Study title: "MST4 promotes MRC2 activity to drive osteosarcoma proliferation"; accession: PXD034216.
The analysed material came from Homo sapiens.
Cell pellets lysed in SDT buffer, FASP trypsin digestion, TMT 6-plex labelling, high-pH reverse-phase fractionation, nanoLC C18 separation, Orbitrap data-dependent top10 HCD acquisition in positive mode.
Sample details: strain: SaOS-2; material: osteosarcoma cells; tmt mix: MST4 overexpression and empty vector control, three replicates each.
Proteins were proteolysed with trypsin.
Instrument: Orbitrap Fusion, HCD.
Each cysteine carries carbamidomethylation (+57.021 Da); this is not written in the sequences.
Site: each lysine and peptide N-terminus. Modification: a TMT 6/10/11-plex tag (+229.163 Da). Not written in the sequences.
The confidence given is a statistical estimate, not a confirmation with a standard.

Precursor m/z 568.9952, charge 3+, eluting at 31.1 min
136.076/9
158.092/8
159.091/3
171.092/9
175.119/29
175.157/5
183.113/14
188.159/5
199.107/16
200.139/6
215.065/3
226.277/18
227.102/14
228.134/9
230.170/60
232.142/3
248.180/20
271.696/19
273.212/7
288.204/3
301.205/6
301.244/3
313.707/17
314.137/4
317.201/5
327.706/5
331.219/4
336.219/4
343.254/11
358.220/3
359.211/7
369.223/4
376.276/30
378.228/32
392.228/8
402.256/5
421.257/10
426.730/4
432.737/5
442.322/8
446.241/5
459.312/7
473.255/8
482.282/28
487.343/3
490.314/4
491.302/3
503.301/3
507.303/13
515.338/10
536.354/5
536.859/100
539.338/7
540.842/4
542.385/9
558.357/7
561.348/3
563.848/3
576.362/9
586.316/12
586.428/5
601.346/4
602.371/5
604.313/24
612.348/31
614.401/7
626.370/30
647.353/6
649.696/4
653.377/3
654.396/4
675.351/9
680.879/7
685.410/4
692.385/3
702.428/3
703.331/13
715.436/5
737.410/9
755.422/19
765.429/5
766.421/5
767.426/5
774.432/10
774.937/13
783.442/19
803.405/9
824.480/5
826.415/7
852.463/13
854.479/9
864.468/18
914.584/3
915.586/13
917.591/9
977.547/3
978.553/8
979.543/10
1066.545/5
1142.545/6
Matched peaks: 175.119 is y1; 232.142 is y2; 482.282 is y4; 864.468 is y8; 432.737 is y8^2; 359.211 is b1; 473.255 is b2; 685.410 is b4; 421.257 is b5^2; 612.348 is b9^2; 680.879 is b10^2; 158.092 is y1-NH3; 692.385 is y6-H2O; 824.480 is b5-NH3; 978.553 is b7-NH3; 331.219 is a1; 230.170 is cleaved tag
Peptide matches:
- ENLVRPGIDHLGR, secure
Formula: C71[13C]4H126N23[15N]O21
Precursor mass error: +0.2 ppm
Bonds covered: 8 of 12
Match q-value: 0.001
Protein: SR-related and CTD-associated factor 8 (SCAF8, Q9UPN6)
Protein positions: 1069-1081
Species: Homo sapiens